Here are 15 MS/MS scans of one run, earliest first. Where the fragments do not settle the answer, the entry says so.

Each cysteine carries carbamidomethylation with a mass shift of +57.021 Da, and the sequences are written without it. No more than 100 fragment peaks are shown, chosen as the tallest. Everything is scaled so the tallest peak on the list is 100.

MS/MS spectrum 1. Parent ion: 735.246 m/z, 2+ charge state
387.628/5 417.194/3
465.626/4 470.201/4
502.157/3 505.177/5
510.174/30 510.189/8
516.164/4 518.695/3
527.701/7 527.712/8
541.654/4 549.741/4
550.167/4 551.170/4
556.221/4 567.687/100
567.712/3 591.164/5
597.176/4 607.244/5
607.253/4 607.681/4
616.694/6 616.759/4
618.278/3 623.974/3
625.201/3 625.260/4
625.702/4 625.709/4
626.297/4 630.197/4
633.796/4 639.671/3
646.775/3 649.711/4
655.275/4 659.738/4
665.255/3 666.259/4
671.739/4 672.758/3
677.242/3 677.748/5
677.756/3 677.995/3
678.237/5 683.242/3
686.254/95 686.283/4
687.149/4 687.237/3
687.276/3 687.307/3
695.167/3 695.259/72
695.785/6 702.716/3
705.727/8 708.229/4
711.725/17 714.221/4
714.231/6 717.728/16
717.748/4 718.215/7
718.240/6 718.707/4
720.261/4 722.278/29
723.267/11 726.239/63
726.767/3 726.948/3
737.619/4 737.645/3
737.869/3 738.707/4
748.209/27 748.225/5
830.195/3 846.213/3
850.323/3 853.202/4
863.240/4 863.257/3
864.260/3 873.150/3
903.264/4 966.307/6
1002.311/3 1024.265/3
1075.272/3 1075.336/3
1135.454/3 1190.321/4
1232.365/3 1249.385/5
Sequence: GYDDRDY[+79.9663]Y[+79.9663]SR 0.95
Calculated monoisotopic mass: 1468.4698 Da; Residues whose order the peaks leave open: G1-Y2, Y8-R10
Assignments:
- 505.177: y3
- 510.174: y6^2+
- 567.687: y7^2+
- 607.244: b5
- 616.694: y8-17^2+
- 625.201: y8^2+
- 625.702: y8^2+ iso1
- 630.197: internal DRDY[+79.9663]
- 639.671: b9-17^2+
- 686.254: parent-98^2+
- 722.278: b6
- 726.239: parent-18^2+
- 748.209: y4
- 846.213: y5-17
- 863.240: y5
- 1002.311: y6-17
- 1190.321: b8-18
- 1232.365: y8-17
- 1249.385: y8

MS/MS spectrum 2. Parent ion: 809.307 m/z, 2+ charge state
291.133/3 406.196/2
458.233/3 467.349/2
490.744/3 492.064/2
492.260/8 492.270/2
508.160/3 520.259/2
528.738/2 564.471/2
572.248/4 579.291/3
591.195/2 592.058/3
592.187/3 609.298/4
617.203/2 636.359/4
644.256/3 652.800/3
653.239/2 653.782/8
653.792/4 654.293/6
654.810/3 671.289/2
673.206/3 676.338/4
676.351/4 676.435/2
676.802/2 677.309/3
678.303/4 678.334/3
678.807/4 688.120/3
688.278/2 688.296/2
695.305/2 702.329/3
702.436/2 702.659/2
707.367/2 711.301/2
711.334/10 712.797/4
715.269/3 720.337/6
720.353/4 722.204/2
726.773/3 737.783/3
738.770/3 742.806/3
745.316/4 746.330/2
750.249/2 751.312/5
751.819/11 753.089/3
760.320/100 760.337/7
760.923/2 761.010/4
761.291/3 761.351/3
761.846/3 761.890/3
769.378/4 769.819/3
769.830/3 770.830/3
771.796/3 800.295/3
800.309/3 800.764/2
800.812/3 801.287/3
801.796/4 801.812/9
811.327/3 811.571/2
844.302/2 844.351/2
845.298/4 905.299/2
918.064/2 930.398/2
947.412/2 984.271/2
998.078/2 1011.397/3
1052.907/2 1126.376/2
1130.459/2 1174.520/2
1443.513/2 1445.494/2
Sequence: SGS[+79.9663]YSGRS[+79.9663]PSPYGR 0.75; else S[+79.9663]GSYSGRS[+79.9663]PSPYGR 0.10
Too few site-determining ions to place the modification firmly.
Assignments (first sequence):
- 492.260: y4
- 528.738: y9^2+
- 572.248: y10^2+
- 579.291: y5
- 653.782: y11^2+
- 676.338: y6
- 677.309: b7-98
- 688.296: y12-98^2+
- 760.320: parent-98^2+
- 800.309: parent-18^2+
- 800.812: parent-17^2+
- 844.302: b8-98
- 1126.376: b10
- 1443.513: b13

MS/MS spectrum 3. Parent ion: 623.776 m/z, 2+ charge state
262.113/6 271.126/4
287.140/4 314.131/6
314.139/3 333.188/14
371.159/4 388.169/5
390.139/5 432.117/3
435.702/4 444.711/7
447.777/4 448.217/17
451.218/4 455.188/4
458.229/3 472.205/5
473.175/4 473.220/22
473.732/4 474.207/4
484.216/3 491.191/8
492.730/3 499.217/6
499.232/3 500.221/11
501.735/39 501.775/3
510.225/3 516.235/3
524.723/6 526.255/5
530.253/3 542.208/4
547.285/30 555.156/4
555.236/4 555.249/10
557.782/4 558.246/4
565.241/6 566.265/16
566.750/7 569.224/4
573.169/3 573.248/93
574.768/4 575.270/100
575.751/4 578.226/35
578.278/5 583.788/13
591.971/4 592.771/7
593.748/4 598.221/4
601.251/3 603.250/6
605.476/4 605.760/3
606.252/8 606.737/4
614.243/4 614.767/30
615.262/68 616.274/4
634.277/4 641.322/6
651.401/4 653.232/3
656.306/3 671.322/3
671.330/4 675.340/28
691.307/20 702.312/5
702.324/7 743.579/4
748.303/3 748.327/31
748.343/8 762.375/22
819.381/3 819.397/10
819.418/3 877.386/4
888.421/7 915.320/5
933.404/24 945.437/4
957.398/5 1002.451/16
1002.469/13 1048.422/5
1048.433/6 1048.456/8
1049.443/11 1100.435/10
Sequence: TPDGQGLSTY[+79.9663]K 0.99
Calculated monoisotopic mass: 1245.5278 Da; Residues whose order the peaks leave open: none
Assignments:
- 314.131: b3
- 371.159: b4
- 390.139: y2
- 432.117: internal STY[+79.9663]
- 455.188: internal PDGQG
- 473.175: y3-18
- 491.191: y3
- 499.217: b5
- 524.723: y9^2+
- 573.248: y10^2+
- 578.226: y4
- 614.767: parent-18^2+
- 615.262: parent-17^2+
- 691.307: y5
- 748.327: y6
- 933.404: y8
- 1048.433: y9
- 1100.435: b10

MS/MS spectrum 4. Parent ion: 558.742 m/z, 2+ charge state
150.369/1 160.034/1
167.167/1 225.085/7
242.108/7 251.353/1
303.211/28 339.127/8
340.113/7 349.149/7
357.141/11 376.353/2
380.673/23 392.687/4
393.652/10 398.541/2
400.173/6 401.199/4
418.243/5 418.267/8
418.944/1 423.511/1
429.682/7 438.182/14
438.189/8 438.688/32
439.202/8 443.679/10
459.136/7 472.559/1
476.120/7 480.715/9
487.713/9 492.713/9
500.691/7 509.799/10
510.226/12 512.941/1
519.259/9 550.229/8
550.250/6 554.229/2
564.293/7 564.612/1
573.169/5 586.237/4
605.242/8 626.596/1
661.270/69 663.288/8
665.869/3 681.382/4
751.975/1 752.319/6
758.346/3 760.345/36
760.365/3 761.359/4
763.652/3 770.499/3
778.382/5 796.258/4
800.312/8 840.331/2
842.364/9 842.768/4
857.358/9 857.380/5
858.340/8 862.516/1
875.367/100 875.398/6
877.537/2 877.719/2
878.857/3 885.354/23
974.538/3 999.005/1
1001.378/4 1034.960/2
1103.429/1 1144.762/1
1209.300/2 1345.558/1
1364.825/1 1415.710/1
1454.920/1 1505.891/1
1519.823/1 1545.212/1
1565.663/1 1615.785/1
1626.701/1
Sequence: GPSDATGLY[+79.9663]R 0.70
Assignments:
- 339.127: b4-18
- 357.141: b4
- 380.673: y6^2+
- 438.189: y7^2+
- 550.229: parent-17^2+
- 760.345: y6
- 857.358: y7-18
- 858.340: y7-17
- 875.367: y7

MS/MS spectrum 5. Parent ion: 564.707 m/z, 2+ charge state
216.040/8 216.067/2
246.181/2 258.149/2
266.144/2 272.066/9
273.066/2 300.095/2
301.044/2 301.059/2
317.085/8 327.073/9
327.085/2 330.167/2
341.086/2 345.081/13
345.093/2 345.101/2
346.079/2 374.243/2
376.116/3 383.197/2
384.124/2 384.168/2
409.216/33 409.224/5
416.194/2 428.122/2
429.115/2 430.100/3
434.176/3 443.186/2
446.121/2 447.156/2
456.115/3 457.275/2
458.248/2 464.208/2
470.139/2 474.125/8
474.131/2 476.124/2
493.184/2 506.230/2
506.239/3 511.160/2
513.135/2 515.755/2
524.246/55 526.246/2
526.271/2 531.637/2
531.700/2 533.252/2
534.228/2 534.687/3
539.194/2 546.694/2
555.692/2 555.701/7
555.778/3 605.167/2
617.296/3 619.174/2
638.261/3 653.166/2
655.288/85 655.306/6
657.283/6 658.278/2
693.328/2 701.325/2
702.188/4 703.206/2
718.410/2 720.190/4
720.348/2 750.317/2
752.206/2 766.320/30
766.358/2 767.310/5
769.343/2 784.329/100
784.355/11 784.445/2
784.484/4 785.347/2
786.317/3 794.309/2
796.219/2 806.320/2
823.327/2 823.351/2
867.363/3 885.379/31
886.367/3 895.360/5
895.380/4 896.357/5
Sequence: Y[+79.9663]TEMDYAR 0.99
Calculated monoisotopic mass: 1127.3995 Da; Residues whose order the peaks leave open: Y6-R8
Assignments:
- 216.040: a1
- 317.085: a2
- 327.073: b2-18
- 345.081: b2
- 376.116: internal EMD
- 409.216: y3
- 443.186: y7^2+
- 456.115: b3-18
- 474.125: b3
- 506.239: y4-18
- 524.246: y4
- 555.701: parent-18^2+
- 605.167: b4
- 638.261: y5-17
- 655.288: y5
- 702.188: b5-18
- 720.190: b5
- 766.320: y6-18
- 767.310: y6-17
- 784.329: y6
- 867.363: y7-18
- 885.379: y7

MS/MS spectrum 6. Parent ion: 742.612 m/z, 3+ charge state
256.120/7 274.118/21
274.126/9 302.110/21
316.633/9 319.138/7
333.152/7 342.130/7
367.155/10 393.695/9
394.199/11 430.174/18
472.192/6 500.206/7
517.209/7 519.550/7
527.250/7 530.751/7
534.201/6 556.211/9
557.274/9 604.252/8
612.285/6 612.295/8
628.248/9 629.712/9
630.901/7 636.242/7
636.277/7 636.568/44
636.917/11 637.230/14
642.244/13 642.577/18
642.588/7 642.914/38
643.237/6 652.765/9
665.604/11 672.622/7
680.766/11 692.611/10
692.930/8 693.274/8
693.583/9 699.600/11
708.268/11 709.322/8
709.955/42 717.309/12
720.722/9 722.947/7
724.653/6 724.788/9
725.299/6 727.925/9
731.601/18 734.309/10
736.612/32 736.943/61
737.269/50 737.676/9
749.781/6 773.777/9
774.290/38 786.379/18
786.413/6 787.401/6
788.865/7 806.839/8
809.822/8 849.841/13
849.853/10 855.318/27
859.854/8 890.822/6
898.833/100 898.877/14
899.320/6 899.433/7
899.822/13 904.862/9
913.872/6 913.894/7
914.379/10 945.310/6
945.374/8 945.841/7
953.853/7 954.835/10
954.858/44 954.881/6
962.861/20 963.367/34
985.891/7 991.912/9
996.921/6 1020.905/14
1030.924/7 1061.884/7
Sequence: DWQSY[+79.9663]Y[+79.9663]YHHPQDRDR 0.50; else DWQSYY[+79.9663]Y[+79.9663]HHPQDRDR 0.30; else DWQSY[+79.9663]YY[+79.9663]HHPQDRDR 0.05
Too few site-determining ions to place the modification firmly.
Assignments (first sequence):
- 274.118: a2
- 302.110: b2
- 393.695: y6^2+
- 430.174: b3
- 517.209: b4
- 530.751: y8^2+
- 612.285: y9^2+
- 642.244: y13^3+
- 642.577: y13^3+ iso1
- 642.914: y13^3+ iso2
- 709.955: parent-98^3+
- 720.722: b9^2+
- 724.788: y10-18^2+
- 725.299: y10-17^2+
- 736.612: parent-18^3+
- 736.943: parent-17^3+
- 786.379: y6
- 855.318: y11^2+
- 898.833: y12^2+
- 953.853: y13-18^2+
- 962.861: y13^2+
- 963.367: y13^2+ iso1

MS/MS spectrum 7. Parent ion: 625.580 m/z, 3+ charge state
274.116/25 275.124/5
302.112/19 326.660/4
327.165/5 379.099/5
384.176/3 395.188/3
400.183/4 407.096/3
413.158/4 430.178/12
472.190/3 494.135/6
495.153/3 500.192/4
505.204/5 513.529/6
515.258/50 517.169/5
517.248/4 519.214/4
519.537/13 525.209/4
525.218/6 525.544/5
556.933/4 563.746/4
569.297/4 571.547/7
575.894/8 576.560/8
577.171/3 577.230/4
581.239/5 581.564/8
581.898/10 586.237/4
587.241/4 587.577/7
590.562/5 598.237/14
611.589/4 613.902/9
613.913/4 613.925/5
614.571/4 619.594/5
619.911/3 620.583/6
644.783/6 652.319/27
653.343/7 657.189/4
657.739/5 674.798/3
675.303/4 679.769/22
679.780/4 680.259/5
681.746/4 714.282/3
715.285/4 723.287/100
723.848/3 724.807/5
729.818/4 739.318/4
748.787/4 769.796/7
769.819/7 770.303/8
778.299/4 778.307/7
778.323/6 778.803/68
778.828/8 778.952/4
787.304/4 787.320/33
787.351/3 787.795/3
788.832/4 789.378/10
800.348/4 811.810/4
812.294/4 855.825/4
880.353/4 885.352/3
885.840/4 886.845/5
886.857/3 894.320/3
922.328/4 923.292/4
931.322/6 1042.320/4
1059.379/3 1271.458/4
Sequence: DWQSYY[+79.9663]YHHPQDR 0.70; else DWQSYYY[+79.9663]HHPQDR 0.25
Too few site-determining ions to place the modification firmly.
Assignments (first sequence):
- 274.116: a2
- 275.124: internal HH
- 302.112: b2
- 326.660: y5^2+
- 395.188: y6^2+
- 430.178: b3
- 494.135: internal SYY[+79.9663]
- 515.258: y4
- 525.209: y11^3+
- 525.544: y11^3+ iso1
- 587.241: y12^3+
- 587.577: y12^3+ iso1
- 598.237: y8^2+
- 619.911: parent-17^3+
- 652.319: y5
- 679.769: y9^2+
- 680.259: b5
- 714.282: y10-18^2+
- 723.287: y10^2+
- 778.307: y11-18^2+
- 778.803: y11-17^2+
- 787.320: y11^2+
- 789.378: y6
- 880.353: y12^2+
- 923.292: b6

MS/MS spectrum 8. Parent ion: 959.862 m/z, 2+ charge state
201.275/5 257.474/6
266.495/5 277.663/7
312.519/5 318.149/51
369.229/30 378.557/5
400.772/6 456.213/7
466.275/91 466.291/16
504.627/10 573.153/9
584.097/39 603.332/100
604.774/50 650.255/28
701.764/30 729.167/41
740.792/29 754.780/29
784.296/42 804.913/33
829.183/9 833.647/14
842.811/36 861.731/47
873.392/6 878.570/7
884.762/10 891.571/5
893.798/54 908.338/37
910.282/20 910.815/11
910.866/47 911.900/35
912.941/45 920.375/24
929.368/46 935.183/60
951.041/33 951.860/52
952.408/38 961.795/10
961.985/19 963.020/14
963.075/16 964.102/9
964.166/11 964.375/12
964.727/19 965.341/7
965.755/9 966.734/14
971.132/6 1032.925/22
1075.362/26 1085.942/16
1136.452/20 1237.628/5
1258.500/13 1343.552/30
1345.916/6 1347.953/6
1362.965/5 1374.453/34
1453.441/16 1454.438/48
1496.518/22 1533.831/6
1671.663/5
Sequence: STAYEDY[+79.9663]YY[+79.9663]HPPPR 0.45; else STAYEDY[+79.9663]Y[+79.9663]YHPPPR 0.30
Too few site-determining ions to place the modification firmly.
Assignments (first sequence):
- 466.275: y4
- 603.332: y5
- 910.282: b7
- 910.866: parent-98^2+
- 1453.441: b10
- 1496.518: y10

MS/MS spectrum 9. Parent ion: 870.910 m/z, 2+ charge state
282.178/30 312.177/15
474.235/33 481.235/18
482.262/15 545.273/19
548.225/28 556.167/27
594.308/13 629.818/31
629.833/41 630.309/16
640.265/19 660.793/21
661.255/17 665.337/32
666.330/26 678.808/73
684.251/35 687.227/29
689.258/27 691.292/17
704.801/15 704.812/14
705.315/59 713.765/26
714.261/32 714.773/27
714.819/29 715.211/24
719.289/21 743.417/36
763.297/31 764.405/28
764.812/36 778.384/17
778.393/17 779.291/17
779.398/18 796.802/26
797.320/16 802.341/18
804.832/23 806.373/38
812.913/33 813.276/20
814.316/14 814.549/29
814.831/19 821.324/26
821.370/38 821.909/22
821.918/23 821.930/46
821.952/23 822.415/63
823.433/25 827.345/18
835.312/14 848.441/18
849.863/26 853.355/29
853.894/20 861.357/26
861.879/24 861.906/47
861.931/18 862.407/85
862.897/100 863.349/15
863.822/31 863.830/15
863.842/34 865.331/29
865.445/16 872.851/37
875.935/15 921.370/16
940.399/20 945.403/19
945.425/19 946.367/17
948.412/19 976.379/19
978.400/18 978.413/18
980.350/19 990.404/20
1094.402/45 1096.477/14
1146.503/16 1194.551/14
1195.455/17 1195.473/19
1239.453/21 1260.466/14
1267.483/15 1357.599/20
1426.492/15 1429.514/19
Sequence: EALAPNSLS[+79.9663]PSPQGHR 0.70; else EALAPNS[+79.9663]LSPSPQGHR 0.15
Too few site-determining ions to place the modification firmly.
Assignments (first sequence):
- 312.177: y2
- 482.262: b5
- 594.308: y5
- 629.818: y12-98^2+
- 665.337: b7-18
- 678.808: y12^2+
- 705.315: y13-18^2+
- 778.393: y7
- 779.398: b8-17
- 806.373: y15^2+
- 821.918: parent-98^2+
- 861.906: parent-18^2+
- 862.407: parent-17^2+
- 865.445: b9-98
- 945.403: y8

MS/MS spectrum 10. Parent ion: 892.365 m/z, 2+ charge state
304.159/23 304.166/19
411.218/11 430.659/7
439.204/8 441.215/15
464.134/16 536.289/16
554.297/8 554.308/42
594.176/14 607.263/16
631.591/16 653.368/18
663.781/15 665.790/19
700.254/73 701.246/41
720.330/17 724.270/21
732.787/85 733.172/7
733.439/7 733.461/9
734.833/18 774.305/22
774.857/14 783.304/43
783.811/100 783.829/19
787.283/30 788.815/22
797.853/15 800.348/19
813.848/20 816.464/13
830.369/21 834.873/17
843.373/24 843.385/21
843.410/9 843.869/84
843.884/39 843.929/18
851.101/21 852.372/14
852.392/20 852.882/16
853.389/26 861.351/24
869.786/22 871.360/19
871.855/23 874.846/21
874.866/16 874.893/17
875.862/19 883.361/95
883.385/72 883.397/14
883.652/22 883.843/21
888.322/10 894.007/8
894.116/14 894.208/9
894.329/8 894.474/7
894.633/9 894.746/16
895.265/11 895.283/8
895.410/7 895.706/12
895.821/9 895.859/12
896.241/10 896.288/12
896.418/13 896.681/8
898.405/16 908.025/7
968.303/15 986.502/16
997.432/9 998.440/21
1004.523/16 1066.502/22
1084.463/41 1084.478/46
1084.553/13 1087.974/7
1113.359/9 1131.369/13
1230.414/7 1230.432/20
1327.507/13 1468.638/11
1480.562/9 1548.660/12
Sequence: AFTHY[+79.9663]STY[+79.9663]VLHER 0.99
Calculated monoisotopic mass: 1782.7168 Da; Residues whose order the peaks leave open: A1-F2, E12-R13
Assignments:
- 304.159: y2
- 439.204: b4-18
- 441.215: y3
- 536.289: y4-18
- 554.308: y4
- 653.368: y5
- 700.254: b5
- 724.270: y10-17^2+
- 732.787: y10^2+
- 774.305: y11-18^2+
- 783.304: y11^2+
- 787.283: b6
- 843.373: parent-98^2+
- 883.361: parent-18^2+
- 883.843: parent-17^2+
- 888.322: b7
- 896.418: y6
- 997.432: y7
- 1084.478: y8
- 1113.359: b8-18
- 1131.369: b8
- 1230.432: b9
- 1327.507: y9
- 1480.562: b11

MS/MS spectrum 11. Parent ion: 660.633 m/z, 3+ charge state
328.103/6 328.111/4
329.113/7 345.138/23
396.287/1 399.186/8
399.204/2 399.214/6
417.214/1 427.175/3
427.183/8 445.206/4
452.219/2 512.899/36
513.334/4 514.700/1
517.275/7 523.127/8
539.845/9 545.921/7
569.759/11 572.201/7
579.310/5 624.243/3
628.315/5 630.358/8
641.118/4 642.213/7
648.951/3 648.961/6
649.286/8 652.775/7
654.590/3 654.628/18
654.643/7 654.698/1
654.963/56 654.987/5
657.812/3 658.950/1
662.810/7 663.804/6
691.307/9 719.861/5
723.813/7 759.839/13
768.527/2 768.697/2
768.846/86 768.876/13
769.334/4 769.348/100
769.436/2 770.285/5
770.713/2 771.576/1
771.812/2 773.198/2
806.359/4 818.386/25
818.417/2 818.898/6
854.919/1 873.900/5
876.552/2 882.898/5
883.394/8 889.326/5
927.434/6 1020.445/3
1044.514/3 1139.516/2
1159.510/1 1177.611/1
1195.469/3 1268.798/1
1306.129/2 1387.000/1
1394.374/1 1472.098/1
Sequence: QSEVPDSVY[+79.9663]QHLVQDR 0.85
Calculated monoisotopic mass: 1978.8786 Da; Residues whose order the peaks leave open: Q1-S2, P5-D6, S7-V8, Y9-H11, V13-R16
Assignments:
- 328.111: b3-17
- 345.138: b3
- 399.186: internal VPDS
- 427.183: b4-17
- 517.275: y4
- 545.921: y13^3+
- 569.759: y8^2+
- 630.358: y5
- 654.628: parent-18^3+
- 654.963: parent-17^3+
- 662.810: y10^2+
- 723.813: b12-17^2+
- 759.839: y12-18^2+
- 768.846: y12^2+
- 769.348: y12^2+ iso1
- 818.386: y13^2+
- 873.900: y14-18^2+
- 882.898: y14^2+
- 883.394: y14^2+ iso1
- 1195.469: b10-18

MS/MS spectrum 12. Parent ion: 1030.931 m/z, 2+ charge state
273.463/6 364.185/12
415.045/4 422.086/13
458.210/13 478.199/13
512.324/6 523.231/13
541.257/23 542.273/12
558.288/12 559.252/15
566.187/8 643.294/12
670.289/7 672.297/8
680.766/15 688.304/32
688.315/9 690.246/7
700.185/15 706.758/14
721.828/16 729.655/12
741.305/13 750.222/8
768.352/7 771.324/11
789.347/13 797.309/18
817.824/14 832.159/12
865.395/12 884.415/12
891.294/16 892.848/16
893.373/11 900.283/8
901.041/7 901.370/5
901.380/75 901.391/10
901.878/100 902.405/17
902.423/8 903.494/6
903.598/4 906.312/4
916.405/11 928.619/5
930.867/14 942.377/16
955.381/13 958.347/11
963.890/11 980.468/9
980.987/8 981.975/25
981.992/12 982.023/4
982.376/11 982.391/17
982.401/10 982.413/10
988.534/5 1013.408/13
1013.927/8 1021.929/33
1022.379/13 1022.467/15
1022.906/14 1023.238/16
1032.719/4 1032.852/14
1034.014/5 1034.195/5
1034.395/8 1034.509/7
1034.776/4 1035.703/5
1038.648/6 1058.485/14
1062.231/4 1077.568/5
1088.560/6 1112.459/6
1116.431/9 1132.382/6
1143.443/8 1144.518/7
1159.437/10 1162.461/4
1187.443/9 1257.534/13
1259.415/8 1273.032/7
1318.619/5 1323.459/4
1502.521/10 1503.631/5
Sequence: VCPTTETIY[+79.9663]NDEFYTK 0.98
Calculated monoisotopic mass: 2059.8486 Da; Residues whose order the peaks leave open: V1-C2, P3-T4, N10-E12, F13-K16
Assignments:
- 458.210: b4
- 541.257: y4-17
- 558.288: y4
- 559.252: b5
- 670.289: b6-18
- 688.304: b6
- 771.324: b7-18
- 789.347: b7
- 884.415: b8-18
- 901.380: y14^2+
- 901.878: y14^2+ iso1
- 902.423: b8
- 916.405: y7
- 1021.929: parent-18^2+
- 1159.437: y8

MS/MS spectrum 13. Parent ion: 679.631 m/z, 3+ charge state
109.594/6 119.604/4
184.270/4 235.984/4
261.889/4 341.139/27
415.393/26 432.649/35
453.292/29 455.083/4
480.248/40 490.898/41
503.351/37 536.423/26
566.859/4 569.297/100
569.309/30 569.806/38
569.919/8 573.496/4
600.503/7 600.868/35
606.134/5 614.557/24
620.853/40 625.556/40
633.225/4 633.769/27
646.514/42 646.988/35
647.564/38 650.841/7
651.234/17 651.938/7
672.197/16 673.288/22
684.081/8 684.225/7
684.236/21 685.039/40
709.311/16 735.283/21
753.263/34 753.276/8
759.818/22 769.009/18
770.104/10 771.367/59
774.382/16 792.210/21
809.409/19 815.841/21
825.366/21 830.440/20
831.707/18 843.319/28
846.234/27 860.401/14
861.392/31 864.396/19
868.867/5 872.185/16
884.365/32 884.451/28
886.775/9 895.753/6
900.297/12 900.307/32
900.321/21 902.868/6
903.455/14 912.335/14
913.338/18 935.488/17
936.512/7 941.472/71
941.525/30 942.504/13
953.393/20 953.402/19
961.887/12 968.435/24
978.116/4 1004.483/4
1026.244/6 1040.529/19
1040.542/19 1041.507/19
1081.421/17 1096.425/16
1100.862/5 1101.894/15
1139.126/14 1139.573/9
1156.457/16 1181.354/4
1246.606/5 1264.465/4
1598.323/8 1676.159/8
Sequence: RSDS[+79.9663]ASSEPVGIYQGFEK 0.45; else RSDSAS[+79.9663]SEPVGIYQGFEK 0.25; else RS[+79.9663]DSASSEPVGIYQGFEK 0.20
Too few site-determining ions to place the modification firmly.
Assignments (first sequence):
- 480.248: y4
- 569.297: y10^2+
- 633.769: b12^2+
- 673.288: b7-98
- 684.236: b6
- 753.263: b7-18
- 771.367: y6
- 884.451: y7
- 900.307: b8
- 941.472: y8
- 1040.542: y9
- 1096.425: b10

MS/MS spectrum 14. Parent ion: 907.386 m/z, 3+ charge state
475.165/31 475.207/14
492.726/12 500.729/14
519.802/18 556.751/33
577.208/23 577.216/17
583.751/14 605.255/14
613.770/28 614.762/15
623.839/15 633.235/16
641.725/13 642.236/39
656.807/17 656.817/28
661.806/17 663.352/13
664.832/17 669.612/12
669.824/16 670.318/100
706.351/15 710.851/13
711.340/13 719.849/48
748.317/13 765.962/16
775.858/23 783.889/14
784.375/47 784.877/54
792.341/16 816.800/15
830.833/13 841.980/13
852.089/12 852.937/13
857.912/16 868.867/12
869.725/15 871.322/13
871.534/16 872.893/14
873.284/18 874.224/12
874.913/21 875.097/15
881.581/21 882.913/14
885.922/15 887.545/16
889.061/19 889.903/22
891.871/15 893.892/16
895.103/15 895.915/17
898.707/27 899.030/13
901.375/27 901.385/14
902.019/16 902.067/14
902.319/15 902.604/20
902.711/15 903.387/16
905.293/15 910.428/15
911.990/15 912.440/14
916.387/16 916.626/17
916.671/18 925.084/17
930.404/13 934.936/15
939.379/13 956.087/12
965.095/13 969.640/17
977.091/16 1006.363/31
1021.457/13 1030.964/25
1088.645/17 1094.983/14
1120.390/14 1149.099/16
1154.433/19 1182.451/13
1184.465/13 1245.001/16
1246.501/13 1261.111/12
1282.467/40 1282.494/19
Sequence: ARENPSEEAQNLVEFTDEEGY[+79.9663]GR 0.99
Calculated monoisotopic mass: 2719.1399 Da; Residues whose order the peaks leave open: A1-A9, D17-E19, G22-R23
Assignments:
- 475.165: y3
- 492.726: b9^2+
- 556.751: b10^2+
- 577.216: y9^2+
- 605.255: b11-17^2+
- 613.770: b11^2+
- 641.725: y10^2+
- 661.806: b12-17^2+
- 670.318: b12^2+
- 710.851: b13-18^2+
- 711.340: b13-17^2+
- 719.849: b13^2+
- 775.858: b14-17^2+
- 784.375: b14^2+
- 784.877: b14^2+ iso1
- 857.912: b15^2+
- 868.867: y14^2+
- 901.385: parent-18^3+
- 905.293: y7
- 1006.363: y8
- 1021.457: b18-18^2+
- 1094.983: b19^2+
- 1245.001: b21^2+
- 1282.467: y10

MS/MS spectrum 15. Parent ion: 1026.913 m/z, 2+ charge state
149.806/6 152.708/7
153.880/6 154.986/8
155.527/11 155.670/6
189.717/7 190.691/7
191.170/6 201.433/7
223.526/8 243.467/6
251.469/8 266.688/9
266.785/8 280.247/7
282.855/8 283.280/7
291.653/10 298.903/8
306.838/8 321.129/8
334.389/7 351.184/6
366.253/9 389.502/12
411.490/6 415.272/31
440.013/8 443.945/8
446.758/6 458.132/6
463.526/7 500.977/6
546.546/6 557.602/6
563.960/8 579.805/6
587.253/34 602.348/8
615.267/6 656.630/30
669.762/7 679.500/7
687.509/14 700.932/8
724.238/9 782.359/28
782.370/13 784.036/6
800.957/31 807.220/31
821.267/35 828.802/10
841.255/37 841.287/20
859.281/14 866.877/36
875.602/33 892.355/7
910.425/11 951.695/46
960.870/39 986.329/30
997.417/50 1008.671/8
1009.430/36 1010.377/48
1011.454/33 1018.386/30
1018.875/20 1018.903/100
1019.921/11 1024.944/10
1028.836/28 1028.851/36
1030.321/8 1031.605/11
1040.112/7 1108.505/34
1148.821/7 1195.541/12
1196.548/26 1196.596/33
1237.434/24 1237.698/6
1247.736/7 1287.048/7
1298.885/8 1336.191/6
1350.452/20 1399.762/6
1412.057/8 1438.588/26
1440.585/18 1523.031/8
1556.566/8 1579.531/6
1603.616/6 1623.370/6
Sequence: QGENWY[+79.9663]SPTEFEAMAGR 0.90
Calculated monoisotopic mass: 2051.8085 Da; Residues whose order the peaks leave open: Q1-W5, E10-R17
Assignments:
- 841.255: b6-17
- 910.425: y8
- 1011.454: y9
- 1018.386: parent-17^2+
- 1108.505: y10
- 1195.541: y11
- 1438.588: y12

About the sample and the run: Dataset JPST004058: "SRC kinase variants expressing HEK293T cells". Sample organism: Homo sapiens. The sample: strain: HEK293T; material: cell lysate; extract: TiO2 phosphopeptide enrichment. For digestion, trypsin was used.